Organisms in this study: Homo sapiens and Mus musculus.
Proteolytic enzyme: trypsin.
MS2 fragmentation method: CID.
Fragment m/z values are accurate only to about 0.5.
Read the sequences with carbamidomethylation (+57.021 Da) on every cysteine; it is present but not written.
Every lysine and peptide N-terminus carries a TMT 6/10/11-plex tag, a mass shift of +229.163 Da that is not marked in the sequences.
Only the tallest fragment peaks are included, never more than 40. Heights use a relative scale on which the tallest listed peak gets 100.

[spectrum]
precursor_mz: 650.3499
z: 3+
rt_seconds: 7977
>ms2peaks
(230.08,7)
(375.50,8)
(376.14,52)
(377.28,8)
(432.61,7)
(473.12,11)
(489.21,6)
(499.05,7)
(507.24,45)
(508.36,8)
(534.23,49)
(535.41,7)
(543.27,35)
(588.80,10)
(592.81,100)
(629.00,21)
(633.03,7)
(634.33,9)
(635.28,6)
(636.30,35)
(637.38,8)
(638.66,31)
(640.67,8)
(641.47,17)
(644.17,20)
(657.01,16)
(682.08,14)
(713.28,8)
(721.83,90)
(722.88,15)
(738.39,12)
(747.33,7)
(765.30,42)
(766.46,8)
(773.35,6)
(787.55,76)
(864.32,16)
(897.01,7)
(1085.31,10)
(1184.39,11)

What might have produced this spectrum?
TPDELQTAVEEMK - very high, 99%

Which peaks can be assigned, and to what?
[(376.14, "y1+"), (507.24, "y2+"), (636.30, "y3+"), (765.30, "y4+"), (864.32, "y5+"), (432.61, "y5++"), (1085.31, "b8+"), (1184.39, "b9+"), (592.81, "b9++"), (657.01, "b10++"), (721.83, "b11++"), (787.55, "b12++"), (489.21, "y2-H2O+"), (747.33, "y4-H2O+"), (534.23, "b8-H2O++"), (543.27, "b8++ or b3+"), (377.28, "y1+ 13C"), (508.36, "y2+ 13C"), (637.38, "y3+ 13C"), (766.46, "y4+ 13C")]

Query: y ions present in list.
y1, y2, y3, y4 and y5.

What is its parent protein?
Dystrophin (Dmd, P11531, Mus musculus), residues 1191 to 1203.

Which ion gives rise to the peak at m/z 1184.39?
The ion at m/z 1184.39 is b9+, corresponding to the first 9 residues (TPDELQTAV), charge 1+.